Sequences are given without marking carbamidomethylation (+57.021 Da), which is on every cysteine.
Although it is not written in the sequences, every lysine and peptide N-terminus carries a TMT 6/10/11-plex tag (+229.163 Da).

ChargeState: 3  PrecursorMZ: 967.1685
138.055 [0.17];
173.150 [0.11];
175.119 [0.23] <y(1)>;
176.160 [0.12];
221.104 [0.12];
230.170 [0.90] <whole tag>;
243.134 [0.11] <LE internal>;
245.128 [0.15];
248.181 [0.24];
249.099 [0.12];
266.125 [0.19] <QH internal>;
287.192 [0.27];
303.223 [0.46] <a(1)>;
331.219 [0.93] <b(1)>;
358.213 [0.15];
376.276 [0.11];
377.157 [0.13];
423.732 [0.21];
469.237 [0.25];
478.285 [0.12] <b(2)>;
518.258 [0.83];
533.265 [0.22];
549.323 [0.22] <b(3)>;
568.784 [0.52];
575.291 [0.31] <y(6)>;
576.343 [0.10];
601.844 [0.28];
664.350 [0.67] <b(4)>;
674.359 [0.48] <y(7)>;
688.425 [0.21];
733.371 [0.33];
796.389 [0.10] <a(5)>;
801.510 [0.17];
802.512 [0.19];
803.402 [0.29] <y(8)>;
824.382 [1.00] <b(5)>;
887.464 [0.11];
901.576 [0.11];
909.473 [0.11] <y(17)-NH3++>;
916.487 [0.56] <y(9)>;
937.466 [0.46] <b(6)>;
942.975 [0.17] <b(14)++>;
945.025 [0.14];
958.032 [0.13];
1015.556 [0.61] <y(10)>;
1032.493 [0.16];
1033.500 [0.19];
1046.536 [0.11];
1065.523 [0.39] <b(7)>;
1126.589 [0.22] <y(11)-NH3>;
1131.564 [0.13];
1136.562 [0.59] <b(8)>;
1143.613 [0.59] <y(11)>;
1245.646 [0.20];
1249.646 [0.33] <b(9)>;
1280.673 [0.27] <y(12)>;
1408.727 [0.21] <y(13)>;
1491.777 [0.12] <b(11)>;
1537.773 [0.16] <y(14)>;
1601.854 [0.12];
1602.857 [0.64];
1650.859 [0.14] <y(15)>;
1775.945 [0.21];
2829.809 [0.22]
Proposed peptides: {"TFADCIQALLEQHQVLEVGGNTAR": "99%"}
Formula: C122[13C]4H204N35[15N]O40S | Share of listed intensity explained: 59% | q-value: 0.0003 | Source protein: General transcription factor 3C polypeptide 1 (GTF3C1, Q12789) | Protein positions: 1779-1802 | Protein's organism: Homo sapiens | Residues the ladder does not order: G19-A23

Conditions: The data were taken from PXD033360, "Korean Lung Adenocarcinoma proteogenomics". The sample was prepared from Homo sapiens. Sample details: material: lung tissue; clinical group: never-smoker lung adenocarcinoma without EGFR or ALK alteration; extract: tryptic peptides, high-pH reversed-phase fraction, global proteome; fraction: 15. Cleaved with trypsin. MS2 spectra: HCD, acquired on Q Exactive.